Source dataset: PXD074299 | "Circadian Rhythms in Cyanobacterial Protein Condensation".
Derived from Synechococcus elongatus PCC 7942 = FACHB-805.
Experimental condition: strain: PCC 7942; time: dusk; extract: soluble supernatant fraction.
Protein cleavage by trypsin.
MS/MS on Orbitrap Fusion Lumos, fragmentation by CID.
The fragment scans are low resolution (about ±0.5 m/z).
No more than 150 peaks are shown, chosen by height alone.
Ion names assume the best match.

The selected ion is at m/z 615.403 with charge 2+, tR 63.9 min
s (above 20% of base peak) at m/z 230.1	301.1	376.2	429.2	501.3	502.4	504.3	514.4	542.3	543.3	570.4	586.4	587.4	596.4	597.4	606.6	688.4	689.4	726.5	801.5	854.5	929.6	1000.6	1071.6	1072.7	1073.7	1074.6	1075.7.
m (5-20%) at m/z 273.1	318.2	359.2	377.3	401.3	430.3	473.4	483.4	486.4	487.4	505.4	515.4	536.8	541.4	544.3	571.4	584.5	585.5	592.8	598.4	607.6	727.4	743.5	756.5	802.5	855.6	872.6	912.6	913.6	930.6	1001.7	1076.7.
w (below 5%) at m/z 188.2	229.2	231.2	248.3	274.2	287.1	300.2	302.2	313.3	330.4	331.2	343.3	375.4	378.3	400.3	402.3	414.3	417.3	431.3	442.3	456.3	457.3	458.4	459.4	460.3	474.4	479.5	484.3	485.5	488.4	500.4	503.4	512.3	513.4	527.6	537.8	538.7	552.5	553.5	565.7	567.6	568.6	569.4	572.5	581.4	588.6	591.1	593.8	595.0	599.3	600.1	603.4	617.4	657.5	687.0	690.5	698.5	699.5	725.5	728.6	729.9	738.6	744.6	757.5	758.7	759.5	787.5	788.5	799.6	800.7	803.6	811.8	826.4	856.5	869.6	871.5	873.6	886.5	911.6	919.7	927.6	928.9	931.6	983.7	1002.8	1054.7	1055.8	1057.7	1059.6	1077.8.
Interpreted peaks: 273.1: a1; 301.1: b1; 359.2: y1-17; 376.2: y1; 377.3: y1 M+1; 401.3: a2 or y5^2; 429.2: b2; 430.3: b2 M+1; 504.3: y2; 505.4: y2 M+1; 514.4: a3; 542.3: b3; 543.3: b3 M+1; 606.6: p-18^2; 688.4: y4; 689.4: y4 M+1; 726.5: b5; 727.4: b5 M+1; 801.5: y5; 802.5: y5 M+1; 854.5: b6; 855.6: b6 M+1; 911.6: y6-18; 912.6: y6-17; 929.6: y6; 930.6: y6 M+1
Best candidate: (+229.16)-AQLALQK(+229.16) - 90%
Molecular formula: C50[13C]8H102N12[15N]2O14
Monoisotopic mass: 1228.7909 Da
Matched intensity: 45%
Backbone bonds with an ion: 5 of 6
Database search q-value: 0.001
Neutral mass: 1228.791 Da
Order not fixed by the main ion series: A4-L5